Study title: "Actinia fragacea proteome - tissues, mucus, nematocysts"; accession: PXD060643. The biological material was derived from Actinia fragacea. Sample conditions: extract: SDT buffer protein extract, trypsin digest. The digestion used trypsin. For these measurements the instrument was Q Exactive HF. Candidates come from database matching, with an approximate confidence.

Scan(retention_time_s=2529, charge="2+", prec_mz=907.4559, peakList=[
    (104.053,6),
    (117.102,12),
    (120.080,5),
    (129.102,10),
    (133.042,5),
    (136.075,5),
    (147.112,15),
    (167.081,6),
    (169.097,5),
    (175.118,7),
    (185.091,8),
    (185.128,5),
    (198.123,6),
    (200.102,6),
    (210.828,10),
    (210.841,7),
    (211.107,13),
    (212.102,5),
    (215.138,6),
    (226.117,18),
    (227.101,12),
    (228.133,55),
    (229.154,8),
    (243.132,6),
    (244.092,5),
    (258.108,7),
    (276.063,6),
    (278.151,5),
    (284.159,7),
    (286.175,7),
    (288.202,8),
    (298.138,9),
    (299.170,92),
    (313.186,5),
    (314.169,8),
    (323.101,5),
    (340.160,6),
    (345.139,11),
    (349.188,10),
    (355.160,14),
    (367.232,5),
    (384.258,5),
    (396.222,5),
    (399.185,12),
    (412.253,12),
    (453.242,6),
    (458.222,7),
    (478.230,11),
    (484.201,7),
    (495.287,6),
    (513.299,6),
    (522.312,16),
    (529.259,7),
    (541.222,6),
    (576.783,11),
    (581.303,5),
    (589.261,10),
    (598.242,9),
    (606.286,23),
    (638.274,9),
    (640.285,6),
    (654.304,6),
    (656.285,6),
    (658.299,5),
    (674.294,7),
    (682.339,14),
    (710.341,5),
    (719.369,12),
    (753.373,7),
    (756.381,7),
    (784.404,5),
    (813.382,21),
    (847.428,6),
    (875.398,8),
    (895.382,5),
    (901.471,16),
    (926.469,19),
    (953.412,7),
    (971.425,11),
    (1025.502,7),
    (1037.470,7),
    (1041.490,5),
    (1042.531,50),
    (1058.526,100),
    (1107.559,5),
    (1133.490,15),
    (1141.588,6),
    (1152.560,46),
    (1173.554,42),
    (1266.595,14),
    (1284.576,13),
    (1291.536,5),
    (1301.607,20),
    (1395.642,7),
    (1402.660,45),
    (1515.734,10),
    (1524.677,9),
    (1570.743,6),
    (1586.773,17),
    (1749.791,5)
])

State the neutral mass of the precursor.
The expression (m/z − 1.00728) × 2 evaluates to 1812.897 Da.

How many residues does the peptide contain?
The peptide has 16 residues.

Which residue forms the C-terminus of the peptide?
That is lysine (K).

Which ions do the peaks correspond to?
y1 +K (147.11) | y2 +M (278.15) | y3 +A (349.19) | y4 +E (478.23) | y5 +Q (606.29) | y6 +I (719.37) | y7 +Q (847.43) | y9 +PN (1058.53) | y10 +D (1173.55) | y11 +Q (1301.61) | y12 +T (1402.66) | y13 +L (1515.73) | y14 +A (1586.77) | b2 +VQ (228.13) | b3 +A (299.17) | b4 +L (412.25) | b5 +T (513.30) | b7 +QD (756.38) | y1-H2O (129.10) | y5-NH3 (589.26) | y9-NH3 (1041.49) | y11-NH3 (1284.58) | b2-NH3 (211.11) | b5-H2O (495.29) | a4 (384.26) | int(AL) (185.13) | int(QA) (200.10) | int(PN) (212.10) | int(LT) (215.14) | int(QD) (244.09) | int(QE) (258.11) | int(ALT) (286.18) | int(QAL) (313.19) | int(PNQ) (340.16) | int(TQD) (345.14) | int(PNQI) (453.24) | int(LTQD) (458.22) | int(PNQIQ) (581.30) | int(PNQIQE) (710.34) | imm M (104.05)

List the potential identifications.
1) VQALTQDPNQIQEAMK (0.99)

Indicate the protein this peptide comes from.
La-related protein 1B-like (LOC116291868, A0A6P8HJB4, Actinia tenebrosa), residues 359 to 374.

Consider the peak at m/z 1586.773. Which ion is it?
m/z 1586.773, ion y14, the last 14 residues (ALTQDPNQIQEAMK), charge 1+.